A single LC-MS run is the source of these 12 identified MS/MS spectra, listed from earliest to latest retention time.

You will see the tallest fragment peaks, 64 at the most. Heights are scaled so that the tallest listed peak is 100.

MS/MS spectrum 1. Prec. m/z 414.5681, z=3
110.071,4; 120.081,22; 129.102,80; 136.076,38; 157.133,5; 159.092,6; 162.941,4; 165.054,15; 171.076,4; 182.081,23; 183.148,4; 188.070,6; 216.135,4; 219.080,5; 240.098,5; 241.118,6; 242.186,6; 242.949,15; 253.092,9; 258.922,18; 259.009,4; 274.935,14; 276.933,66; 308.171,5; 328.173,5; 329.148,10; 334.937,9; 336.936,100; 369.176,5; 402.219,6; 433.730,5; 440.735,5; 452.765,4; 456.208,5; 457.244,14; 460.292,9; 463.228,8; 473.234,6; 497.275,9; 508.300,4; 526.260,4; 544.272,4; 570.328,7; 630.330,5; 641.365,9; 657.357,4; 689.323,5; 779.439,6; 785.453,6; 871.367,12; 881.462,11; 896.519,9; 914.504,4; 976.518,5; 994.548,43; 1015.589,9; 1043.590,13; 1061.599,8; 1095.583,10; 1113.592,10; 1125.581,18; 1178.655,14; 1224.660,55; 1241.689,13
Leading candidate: KEQSKAIKFY
Confidence: 0.99
Chemical formula: C58H92N14O16
Precursor error: +0.7 ppm
Source protein: Calcineurin-binding protein cabin-1 (CABIN1, Q9Y6J0)
Residues whose order the peaks leave open: E2-S4
Fragment assignments: 120.081 is F immonium, 136.076 is Y immonium, 182.081 is y1, 241.118 is b2-NH3, 328.173 is b6-NH3^2+, 329.148 is y2, 369.176 is b3-NH3, 456.208 is b4-NH3, 457.244 is y3, 460.292 is internal-AIKF, 473.234 is b4, 570.328 is y4, 641.365 is y5, 785.453 is b7, 896.519 is b8-NH3, 1043.590 is b9-NH3, 1095.583 is y9-H2O, 1113.592 is y9, 1241.689 is p

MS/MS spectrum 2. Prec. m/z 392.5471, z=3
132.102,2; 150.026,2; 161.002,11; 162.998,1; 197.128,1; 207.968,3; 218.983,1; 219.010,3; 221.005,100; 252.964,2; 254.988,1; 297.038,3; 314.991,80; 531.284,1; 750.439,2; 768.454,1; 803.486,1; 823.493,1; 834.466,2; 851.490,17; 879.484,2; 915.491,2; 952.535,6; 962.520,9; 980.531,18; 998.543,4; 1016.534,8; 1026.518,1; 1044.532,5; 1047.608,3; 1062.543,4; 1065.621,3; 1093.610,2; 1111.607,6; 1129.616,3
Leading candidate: (-17.03)-QIRKKMM(+15.99)EI
Confidence: 0.85
Chemical formula: C50H90N14O14S2
Precursor error: -0.7 ppm
Source protein: Small ribosomal subunit protein eS1 (RPS3A, P61247)
Residues whose order the peaks leave open: Q1-M6
Fragment assignments: 132.102 is y1, 197.128 is a2, 750.439 is b6-H2O, 768.454 is b6, 851.490 is b7-CH4SO, 915.491 is b7, 980.531 is b8-CH4SO, 1016.534 is a8, 1026.518 is b8-H2O, 1044.532 is b8

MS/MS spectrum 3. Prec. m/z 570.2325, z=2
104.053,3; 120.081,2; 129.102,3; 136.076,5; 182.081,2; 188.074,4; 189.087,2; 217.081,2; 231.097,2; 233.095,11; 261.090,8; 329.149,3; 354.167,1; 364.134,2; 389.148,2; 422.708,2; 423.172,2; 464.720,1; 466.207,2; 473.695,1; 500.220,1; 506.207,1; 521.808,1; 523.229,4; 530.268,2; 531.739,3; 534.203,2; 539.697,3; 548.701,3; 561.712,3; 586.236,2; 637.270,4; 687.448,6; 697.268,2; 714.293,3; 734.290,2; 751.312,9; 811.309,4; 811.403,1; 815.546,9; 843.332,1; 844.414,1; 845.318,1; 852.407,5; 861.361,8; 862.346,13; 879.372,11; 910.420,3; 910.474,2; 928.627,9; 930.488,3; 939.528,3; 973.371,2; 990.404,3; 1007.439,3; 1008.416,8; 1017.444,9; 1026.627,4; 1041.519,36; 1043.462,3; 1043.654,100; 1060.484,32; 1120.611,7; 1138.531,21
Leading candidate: MEQNNGHYF
Confidence: 0.99
Chemical formula: C49H66N14O16S
Precursor error: +0.2 ppm
Source protein: Protein PALS1 (PALS1, Q8N3R9)
Residues whose order the peaks leave open: Y8-F9
Fragment assignments: 104.053 is M immonium, 120.081 is F immonium, 136.076 is Y immonium, 233.095 is a2, 261.090 is b2, 329.149 is y2, 389.148 is b3, 423.172 is internal-NNGH, 466.207 is y3, 523.229 is y4, 561.712 is p-NH3^2+, 637.270 is y5, 734.290 is y6-NH3, 751.312 is y6, 811.309 is b7, 862.346 is y7-NH3, 879.372 is y7, 990.404 is y8-H2O, 1008.416 is y8

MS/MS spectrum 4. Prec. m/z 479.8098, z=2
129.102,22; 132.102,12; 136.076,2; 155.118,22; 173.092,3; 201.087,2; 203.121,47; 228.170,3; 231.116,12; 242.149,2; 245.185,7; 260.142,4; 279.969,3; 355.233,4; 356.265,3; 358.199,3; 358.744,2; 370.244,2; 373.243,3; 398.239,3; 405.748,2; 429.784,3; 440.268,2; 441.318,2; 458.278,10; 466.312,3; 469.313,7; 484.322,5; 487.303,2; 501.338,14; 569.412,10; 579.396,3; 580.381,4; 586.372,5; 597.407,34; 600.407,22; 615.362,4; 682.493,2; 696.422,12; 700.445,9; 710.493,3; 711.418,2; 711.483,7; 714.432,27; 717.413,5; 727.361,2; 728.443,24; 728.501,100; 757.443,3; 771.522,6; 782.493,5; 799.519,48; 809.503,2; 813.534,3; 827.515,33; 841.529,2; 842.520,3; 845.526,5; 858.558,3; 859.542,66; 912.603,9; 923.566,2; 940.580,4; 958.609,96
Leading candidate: VMKVKQIL
Confidence: 0.99
Chemical formula: C44H83N11O10S
Precursor error: +0.6 ppm
Source protein: Heat shock 70 kDa protein 14 (HSPA14, Q0VDF9)
Residues whose order the peaks leave open: none
Fragment assignments: 132.102 is y1, 203.121 is a2, 228.170 is internal-KV, 231.116 is b2, 242.149 is internal-QI, 245.185 is y2, 260.142 is internal-MK, 355.233 is y3-H2O, 356.265 is internal-KVK, 370.244 is internal-KQI, 373.243 is y3, 405.748 is b7-NH3^2+, 440.268 is b4-H2O, 458.278 is b4, 469.313 is internal-VKQI, 484.322 is internal-KVKQ, 487.303 is internal-MKVK, 501.338 is y4, 586.372 is b5, 600.407 is y5, 696.422 is b6-H2O, 714.432 is b6, 728.501 is y6, 799.519 is a7, 809.503 is b7-H2O, 827.515 is b7, 842.520 is y7-NH3, 859.542 is y7, 958.609 is p

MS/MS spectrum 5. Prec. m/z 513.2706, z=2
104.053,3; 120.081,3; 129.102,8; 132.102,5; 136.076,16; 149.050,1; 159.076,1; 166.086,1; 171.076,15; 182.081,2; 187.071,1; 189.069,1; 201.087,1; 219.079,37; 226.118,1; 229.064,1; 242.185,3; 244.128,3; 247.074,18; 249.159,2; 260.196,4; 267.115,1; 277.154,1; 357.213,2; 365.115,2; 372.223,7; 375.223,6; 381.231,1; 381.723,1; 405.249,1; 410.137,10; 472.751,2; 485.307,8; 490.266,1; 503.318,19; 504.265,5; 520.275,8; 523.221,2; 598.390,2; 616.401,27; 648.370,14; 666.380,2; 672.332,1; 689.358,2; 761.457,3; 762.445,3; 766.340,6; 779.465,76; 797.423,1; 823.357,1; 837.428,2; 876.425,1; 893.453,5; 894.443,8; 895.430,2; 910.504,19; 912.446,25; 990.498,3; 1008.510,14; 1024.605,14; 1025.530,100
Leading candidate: DMYLKDKL
Confidence: 0.99
Chemical formula: C46H76N10O14S
Precursor error: +0.3 ppm
Source protein: DNA topoisomerase 2-alpha (TOP2A, P11388)
Residues whose order the peaks leave open: none
Fragment assignments: 104.053 is M immonium, 132.102 is y1, 136.076 is Y immonium, 219.079 is a2, 229.064 is b2-H2O, 242.185 is y2-H2O, 244.128 is internal-KD, 247.074 is b2, 249.159 is internal-YL-CO, 260.196 is y2, 277.154 is internal-YL, 357.213 is y3-H2O, 372.223 is internal-KDK, 375.223 is y3, 381.231 is y6-H2O^2+, 381.723 is y6-NH3^2+, 405.249 is internal-YLK, 410.137 is b3, 485.307 is y4-H2O, 503.318 is y4, 504.265 is p-H2O^2+, 520.275 is internal-YLKD, 523.221 is b4, 598.390 is y5-H2O, 616.401 is y5, 761.457 is y6-H2O, 762.445 is y6-NH3, 766.340 is b6, 779.465 is y6, 876.425 is b7-H2O, 894.443 is b7, 910.504 is y7, 1025.530 is p

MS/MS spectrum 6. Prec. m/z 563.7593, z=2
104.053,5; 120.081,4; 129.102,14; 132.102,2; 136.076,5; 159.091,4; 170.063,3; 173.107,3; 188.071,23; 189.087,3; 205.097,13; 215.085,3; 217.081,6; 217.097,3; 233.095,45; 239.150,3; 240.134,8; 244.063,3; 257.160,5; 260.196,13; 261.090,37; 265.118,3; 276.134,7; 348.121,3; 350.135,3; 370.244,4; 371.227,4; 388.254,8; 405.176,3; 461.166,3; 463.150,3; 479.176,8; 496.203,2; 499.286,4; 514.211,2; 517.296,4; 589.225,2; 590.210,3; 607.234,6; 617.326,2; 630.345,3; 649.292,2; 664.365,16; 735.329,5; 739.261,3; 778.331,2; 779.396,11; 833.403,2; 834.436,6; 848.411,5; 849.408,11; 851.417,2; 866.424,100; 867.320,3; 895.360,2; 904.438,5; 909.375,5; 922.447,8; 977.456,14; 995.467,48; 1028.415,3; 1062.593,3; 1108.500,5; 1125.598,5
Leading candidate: MESDFEQKL
Confidence: 0.99
Chemical formula: C48H75N11O18S
Precursor error: +2.5 ppm
Source protein: Protein diaphanous homolog 1 (DIAPH1, O60610)
Residues whose order the peaks leave open: none
Fragment assignments: 104.053 is M immonium, 120.081 is F immonium, 132.102 is y1, 189.087 is internal-ES-CO, 217.081 is internal-ES, 233.095 is a2, 257.160 is internal-QK, 260.196 is y2, 261.090 is b2, 348.121 is b3, 350.135 is internal-SDF, 370.244 is y3-H2O, 371.227 is y3-NH3, 388.254 is y3, 463.150 is b4, 479.176 is internal-ESDF, 499.286 is y4-H2O, 517.296 is y4, 664.365 is y5, 739.261 is b6, 779.396 is y6, 848.411 is y7-H2O, 866.424 is y7, 867.320 is b7, 977.456 is y8-H2O, 995.467 is y8
Probably co-isolated: YEKTISEAW, charge 2, m/z 563.77; its peaks: 205.097 is y1, 276.134 is y2, 405.176 is y3, 834.436 is y7, 851.417 is b7, 922.447 is b8

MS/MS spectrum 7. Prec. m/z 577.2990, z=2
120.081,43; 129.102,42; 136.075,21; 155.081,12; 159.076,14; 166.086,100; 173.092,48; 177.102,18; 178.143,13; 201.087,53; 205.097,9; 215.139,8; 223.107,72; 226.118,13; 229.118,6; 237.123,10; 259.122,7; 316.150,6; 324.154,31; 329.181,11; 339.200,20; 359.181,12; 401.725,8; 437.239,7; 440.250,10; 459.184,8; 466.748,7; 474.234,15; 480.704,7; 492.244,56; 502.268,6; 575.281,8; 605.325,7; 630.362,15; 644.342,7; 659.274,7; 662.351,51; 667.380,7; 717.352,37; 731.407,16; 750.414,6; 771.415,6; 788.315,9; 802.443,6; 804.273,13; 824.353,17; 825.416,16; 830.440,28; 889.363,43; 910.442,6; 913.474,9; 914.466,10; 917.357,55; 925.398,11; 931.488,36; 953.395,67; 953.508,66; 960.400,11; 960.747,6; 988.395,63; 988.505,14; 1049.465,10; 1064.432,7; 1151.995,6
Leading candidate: AEKYPQLTGF
Confidence: 0.99
Chemical formula: C54H80N12O16
Precursor error: +1.7 ppm
Source protein: Formin-like protein 1 (FMNL1, O95466)
Residues whose order the peaks leave open: A1-E2, P5-Q6
Fragment assignments: 120.081 is F immonium, 136.075 is Y immonium, 159.076 is internal-TG, 166.086 is y1, 173.092 is a2, 201.087 is b2, 205.097 is y2-H2O, 215.139 is internal-LT, 223.107 is y2, 226.118 is internal-PQ, 324.154 is y3, 329.181 is b3, 339.200 is internal-PQL, 359.181 is b6^2+, 437.239 is y4, 440.250 is internal-PQLT, 474.234 is b4-H2O, 492.244 is b4, 502.268 is internal-YPQL, 644.342 is y6-H2O, 662.351 is y6, 717.352 is b6, 802.443 is a7, 825.416 is y7, 830.440 is b7, 913.474 is b8-H2O, 914.466 is b8-NH3, 931.488 is b8, 953.508 is y8, 988.505 is b9

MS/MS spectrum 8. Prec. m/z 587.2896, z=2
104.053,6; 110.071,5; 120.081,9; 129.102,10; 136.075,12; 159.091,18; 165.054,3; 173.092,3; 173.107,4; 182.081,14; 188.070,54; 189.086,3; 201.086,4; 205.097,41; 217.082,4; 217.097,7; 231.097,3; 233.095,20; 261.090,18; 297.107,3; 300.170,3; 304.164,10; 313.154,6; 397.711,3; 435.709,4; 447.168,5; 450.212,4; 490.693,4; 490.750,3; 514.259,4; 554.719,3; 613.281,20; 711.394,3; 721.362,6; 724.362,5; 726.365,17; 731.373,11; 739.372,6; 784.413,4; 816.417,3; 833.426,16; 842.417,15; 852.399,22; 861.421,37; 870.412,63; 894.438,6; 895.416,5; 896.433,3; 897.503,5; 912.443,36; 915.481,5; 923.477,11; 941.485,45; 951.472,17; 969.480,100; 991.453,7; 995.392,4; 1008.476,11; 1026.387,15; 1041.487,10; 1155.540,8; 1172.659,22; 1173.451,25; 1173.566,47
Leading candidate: EEVRPAGMVW
Confidence: 0.99
Chemical formula: C52H80N14O15S
Precursor error: -0.2 ppm
Source protein: Astrotactin-2 (ASTN2, O75129)
Residues whose order the peaks leave open: P5-G7
Fragment assignments: 104.053 is M immonium, 159.091 is W immonium, 205.097 is y1, 231.097 is a2, 304.164 is y2, 435.709 is b8^2+, 514.259 is b4, 721.362 is b7-H2O, 739.372 is b7, 816.417 is y7, 842.417 is a8, 852.399 is b8-H2O, 870.412 is b8, 915.481 is y8, 941.485 is a9, 951.472 is b9-H2O, 969.480 is b9, 1173.566 is p

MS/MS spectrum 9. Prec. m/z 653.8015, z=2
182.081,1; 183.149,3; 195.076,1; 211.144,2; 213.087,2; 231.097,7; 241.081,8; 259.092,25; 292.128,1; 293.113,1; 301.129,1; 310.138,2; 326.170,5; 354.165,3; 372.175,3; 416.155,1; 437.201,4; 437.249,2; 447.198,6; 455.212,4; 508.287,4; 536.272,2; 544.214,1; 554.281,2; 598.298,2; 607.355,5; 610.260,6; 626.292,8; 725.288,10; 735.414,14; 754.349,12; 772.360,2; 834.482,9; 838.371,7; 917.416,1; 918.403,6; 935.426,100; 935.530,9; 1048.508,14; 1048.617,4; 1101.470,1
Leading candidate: EELPLDYHQY
Confidence: 0.99
Chemical formula: C60H83N13O20
Precursor error: +0.5 ppm
Source protein: Coiled-coil domain-containing protein 15 (CCDC15, Q0P6D6)
Residues whose order the peaks leave open: none
Fragment assignments: 182.081 is y1, 183.149 is internal-LP-CO, 211.144 is internal-LP, 231.097 is a2, 241.081 is b2-H2O, 259.092 is b2, 292.128 is y2-H2O, 293.113 is y2-NH3, 301.129 is internal-YH, 310.138 is y2, 326.170 is internal-PLD, 354.165 is b3-H2O, 372.175 is b3, 416.155 is internal-DYH, 447.198 is y3, 544.214 is internal-DYHQ, 610.260 is y4, 626.292 is internal-PLDYH, 725.288 is y5, 754.349 is internal-PLDYHQ, 838.371 is y6, 917.416 is y7-H2O, 918.403 is y7-NH3, 935.426 is y7, 1048.508 is y8
Probably co-isolated: EELTVQVARVY, charge 2, m/z 653.85; its peaks: 437.249 is y3, 508.287 is y4, 607.355 is y5, 735.414 is y6, 834.482 is y7, 935.530 is y8, 1048.617 is y9

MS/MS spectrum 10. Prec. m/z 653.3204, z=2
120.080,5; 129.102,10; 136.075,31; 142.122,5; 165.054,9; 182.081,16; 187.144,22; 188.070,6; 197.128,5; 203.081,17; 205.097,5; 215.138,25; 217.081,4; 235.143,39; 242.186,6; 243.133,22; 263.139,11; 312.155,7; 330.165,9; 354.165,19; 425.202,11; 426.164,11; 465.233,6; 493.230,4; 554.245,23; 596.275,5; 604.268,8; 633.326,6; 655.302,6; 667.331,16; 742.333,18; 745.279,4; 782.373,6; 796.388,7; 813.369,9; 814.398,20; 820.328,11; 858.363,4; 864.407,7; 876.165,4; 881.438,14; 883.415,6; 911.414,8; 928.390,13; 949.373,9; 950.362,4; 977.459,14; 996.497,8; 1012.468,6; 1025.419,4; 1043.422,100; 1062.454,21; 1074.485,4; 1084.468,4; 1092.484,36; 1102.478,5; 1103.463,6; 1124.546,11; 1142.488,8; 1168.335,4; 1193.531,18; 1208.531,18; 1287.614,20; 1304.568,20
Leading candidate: (-17.03)-QELASELNKQY
Confidence: 0.90
Chemical formula: C57H88N14O21
Precursor error: +1.1 ppm
Source protein: Chromodomain-helicase-DNA-binding protein 2 (CHD2, O14647)
Residues whose order the peaks leave open: Q1-L3, S5-K9
Fragment assignments: 136.075 is Y immonium, 182.081 is y1, 354.165 is b3, 425.202 is b4, 864.407 is y7-NH3, 881.438 is y7, 996.497 is b9, 1124.546 is b10
Probably co-isolated: LTDYFLKDEY, charge 2, m/z 653.82; its peaks: 215.138 is b2, 330.165 is b3, 493.230 is b4, 554.245 is y4, 667.331 is y5, 814.398 is y6, 977.459 is y7, 1092.484 is y8, 1193.531 is y9

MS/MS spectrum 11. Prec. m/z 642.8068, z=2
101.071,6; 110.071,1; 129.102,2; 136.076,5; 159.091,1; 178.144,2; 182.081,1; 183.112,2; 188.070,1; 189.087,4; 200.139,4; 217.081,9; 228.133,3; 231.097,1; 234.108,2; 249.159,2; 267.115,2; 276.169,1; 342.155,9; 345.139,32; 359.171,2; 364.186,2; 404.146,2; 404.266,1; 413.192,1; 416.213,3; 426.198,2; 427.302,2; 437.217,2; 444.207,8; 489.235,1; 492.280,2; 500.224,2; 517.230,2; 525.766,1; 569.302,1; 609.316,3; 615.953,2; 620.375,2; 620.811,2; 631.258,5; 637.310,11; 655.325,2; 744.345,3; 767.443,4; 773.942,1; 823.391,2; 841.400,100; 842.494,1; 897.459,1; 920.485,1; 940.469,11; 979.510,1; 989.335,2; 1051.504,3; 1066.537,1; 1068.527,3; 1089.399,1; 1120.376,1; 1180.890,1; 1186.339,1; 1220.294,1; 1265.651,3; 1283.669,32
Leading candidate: SEQVPLMSAHW
Confidence: 0.99
Chemical formula: C57H85N15O17S
Precursor error: +1.7 ppm
Source protein: Nucleoporin Nup37 (NUP37, Q8NFH4)
Residues whose order the peaks leave open: S1-E2, H10-W11
Fragment assignments: 101.071 is Q immonium, 110.071 is H immonium, 159.091 is W immonium, 189.087 is a2, 200.139 is internal-QV-CO, 217.081 is b2, 228.133 is internal-QV, 342.155 is y2, 345.139 is b3, 413.192 is y3, 416.213 is a4, 426.198 is b4-H2O, 444.207 is b4, 500.224 is y4, 525.766 is y9-H2O^2+, 631.258 is y5, 637.310 is internal-PLMSAH, 744.345 is y6, 823.391 is y7-H2O, 841.400 is y7, 940.469 is y8, 1051.504 is y9-NH3, 1068.527 is y9

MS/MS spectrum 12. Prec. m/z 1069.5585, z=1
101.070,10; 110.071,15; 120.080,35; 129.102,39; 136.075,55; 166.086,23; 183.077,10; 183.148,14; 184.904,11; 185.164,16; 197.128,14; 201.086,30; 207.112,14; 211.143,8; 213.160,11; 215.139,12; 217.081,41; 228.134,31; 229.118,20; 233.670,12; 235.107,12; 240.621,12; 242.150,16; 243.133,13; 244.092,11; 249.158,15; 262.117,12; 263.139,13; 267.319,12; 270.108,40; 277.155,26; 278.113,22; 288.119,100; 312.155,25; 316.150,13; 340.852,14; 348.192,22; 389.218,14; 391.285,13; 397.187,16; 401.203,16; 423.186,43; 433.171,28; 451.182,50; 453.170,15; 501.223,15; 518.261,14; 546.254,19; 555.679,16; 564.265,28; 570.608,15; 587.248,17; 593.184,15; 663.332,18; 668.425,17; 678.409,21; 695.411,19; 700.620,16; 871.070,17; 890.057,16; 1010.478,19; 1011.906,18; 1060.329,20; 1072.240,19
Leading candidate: SEAYLVQLF
Confidence: 0.99
Chemical formula: C51H76N10O15
Precursor error: +1.9 ppm
Residues whose order the peaks leave open: S1-E2, Q7-L8
Fragment assignments: 101.070 is Q immonium, 120.080 is F immonium, 136.075 is Y immonium, 166.086 is y1, 217.081 is b2, 288.119 is b3, 348.192 is internal-AYL, 389.218 is y3-H2O, 423.186 is a4, 433.171 is b4-H2O, 451.182 is b4, 546.254 is b5-H2O, 564.265 is b5, 663.332 is b6

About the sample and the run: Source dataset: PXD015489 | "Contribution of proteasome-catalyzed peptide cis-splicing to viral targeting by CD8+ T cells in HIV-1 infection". The sample material stems from Homo sapiens. The study asks whether proteasome-catalyzed peptide cis-splicing generates HLA class I-bound HIV-1 epitopes on infected cells. HLA-I peptides were immunoprecipitated from HIV-1-infected and uninfected human cell lines (C8166 T cells and CD4.221 single HLA allele transfectants) and sequenced de novo by LC-MS/MS to find spliced viral peptides. Recorded for this sample: strain: C8166; material: T cell line cells; treatment: HIV-1 IIIB infection; extract: HLA class I-bound peptides (W6/32 immunoprecipitation). Keep in mind that nobody digested this sample with a protease before measuring it. The spectra were recorded on Orbitrap Fusion Lumos.